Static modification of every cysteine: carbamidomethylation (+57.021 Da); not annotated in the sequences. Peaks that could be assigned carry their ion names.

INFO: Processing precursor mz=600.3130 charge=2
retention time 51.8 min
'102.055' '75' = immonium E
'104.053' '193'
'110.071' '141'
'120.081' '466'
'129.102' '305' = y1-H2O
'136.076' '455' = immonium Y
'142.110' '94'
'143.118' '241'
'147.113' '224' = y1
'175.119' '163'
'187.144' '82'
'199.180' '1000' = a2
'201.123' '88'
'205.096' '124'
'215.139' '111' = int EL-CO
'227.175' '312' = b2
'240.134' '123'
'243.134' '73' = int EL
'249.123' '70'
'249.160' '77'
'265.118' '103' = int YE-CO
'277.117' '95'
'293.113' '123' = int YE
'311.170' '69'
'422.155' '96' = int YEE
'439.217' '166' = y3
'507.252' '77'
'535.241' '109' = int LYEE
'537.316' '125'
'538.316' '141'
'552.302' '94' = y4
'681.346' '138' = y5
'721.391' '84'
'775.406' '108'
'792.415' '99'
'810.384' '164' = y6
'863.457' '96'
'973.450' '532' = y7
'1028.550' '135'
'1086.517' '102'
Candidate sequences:
- LLYEELYEK 0.99
Modified residues: none; Molecular formula: C57H86N10O18; Monoisotopic mass: 1198.6122 Da; Mass error: -0.6 ppm; Explained intensity: 58%; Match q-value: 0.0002; Order not shown by the fragments: Y7-E8

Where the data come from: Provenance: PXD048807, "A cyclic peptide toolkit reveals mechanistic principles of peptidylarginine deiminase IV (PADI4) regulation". The sample was taken from Mus musculus. The sample: strain: E14 mouse embryonic stem cells; material: cell lysate; genotype: stable expression of human PADI4; extract: cyclic peptide pull-down. The peptides result from digestion with trypsin. MS instrument: Q Exactive | fragmentation: HCD.